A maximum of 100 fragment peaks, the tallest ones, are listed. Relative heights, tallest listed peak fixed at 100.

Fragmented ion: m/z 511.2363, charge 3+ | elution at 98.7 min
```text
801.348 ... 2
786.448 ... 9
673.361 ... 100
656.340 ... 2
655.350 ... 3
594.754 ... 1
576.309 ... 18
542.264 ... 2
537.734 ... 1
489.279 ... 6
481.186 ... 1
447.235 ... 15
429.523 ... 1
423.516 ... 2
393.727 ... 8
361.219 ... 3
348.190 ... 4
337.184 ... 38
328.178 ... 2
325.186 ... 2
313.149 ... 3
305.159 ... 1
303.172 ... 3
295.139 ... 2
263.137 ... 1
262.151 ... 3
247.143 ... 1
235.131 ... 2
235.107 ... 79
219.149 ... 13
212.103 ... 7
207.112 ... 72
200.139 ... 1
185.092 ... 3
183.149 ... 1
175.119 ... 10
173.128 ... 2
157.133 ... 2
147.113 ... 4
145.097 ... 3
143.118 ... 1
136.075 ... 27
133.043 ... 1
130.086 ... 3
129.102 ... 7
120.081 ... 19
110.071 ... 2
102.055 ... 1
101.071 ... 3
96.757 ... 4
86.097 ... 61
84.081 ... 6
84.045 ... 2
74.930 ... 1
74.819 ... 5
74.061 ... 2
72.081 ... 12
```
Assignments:
175.119: y1+ +R
542.264: y4+ +HTE
801.348: y7+ +GSD
481.186: y8++ +C[Carbamidomethyl]
537.734: y9++ +L
594.754: y10++ +N
247.143: b2+ +FV
219.149: a2+
325.186: internal PNL
72.081: imm. V
74.061: imm. T
84.045: imm. E-H2O
86.097: imm. L/I
102.055: imm. E
110.071: imm. H
120.081: imm. F
133.043: imm. C(cam)
Interpretation: FVPNLC[Carbamidomethyl]GSDHTER (0.99)
Chemical formula: C64H98N20O22S | Share of listed intensity explained: 22% | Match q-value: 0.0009 | From protein: Protein kinase C (TRIADDRAFT_20496, B3RQ26) | Neutral mass: 1530.687 Da | Residues the ladder does not order: F1-V2, G7-D9, H10-E12
Looks chimeric with: AYLPSQVSR, 2+, precursor 510.78. Ions: b2+ 235.107, y2+ 262.151, b3+ 348.190, y3+ 361.219, y4+ 489.279, y5+ 576.309, y6+ 673.361, y7+ 786.448

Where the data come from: The sample derives from Trichoplax sp. H2. Recorded for this sample: material: whole animals. Proteins were digested with trypsin. The fragmentation method was HCD, and the measurements were made on Q Exactive.